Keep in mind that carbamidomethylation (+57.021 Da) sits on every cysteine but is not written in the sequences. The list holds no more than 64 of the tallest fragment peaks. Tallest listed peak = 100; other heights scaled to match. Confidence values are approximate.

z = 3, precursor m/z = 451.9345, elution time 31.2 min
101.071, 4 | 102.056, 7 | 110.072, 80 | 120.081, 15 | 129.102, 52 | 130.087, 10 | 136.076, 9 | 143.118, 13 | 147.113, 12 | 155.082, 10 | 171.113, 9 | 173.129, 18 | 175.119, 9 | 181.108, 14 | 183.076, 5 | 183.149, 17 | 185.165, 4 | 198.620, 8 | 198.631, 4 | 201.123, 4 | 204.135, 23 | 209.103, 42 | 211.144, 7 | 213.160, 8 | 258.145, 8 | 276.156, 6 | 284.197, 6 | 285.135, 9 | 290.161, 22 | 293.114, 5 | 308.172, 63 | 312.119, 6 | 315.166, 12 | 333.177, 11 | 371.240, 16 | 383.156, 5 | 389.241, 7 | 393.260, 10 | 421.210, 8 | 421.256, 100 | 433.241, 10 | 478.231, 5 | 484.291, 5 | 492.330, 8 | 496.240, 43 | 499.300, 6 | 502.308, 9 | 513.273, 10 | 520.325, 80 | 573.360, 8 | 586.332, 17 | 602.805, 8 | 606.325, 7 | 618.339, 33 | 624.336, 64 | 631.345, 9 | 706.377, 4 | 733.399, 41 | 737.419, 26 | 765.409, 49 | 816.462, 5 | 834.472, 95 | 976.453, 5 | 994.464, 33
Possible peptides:
1. HAVIVPIKYEGK, confident
PTMs: none; Elemental formula: C64H104N16O16; Error: +0.0 ppm; Intensity explained: 70%; Bonds covered: 10 of 11; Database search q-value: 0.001; Cleavage: one end was not made by the enzyme; Residues whose order the peaks leave open: H1-A2
Assigned peaks: Imm-E at 102.056, Imm-H at 110.072, y1-H2O+ at 129.102, y1-NH3+ at 130.087, Imm-Y at 136.076, int. AV-CO at 143.118, y1+ at 147.113, int. AV at 171.113, a2+ at 181.108, int. PI-CO at 183.149, int. VI-CO at 185.165, y2+ at 204.135, b2+ at 209.103, int. PI at 211.144, int. VI at 213.160, int. AVI at 284.197, b3-H2O+ at 290.161, int. YE at 293.114, b3+ at 308.172, y3-H2O+ at 315.166, y3+ at 333.177, a4+ at 393.260, int. KYE at 421.210, b4+ at 421.256, y4-H2O+ at 478.231, a5+ at 492.330, y4+ at 496.240, b5+ at 520.325, y5-H2O+ at 606.325, y5+ at 624.336, int. PIKYE at 631.345, y6+ at 737.419, y7-H2O+ at 816.462, y7+ at 834.472

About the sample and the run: Sample conditions: organism: Treponema phagedenis; material: cell pellet. Proteins were proteolysed with trypsin. Instrument | Q Exactive.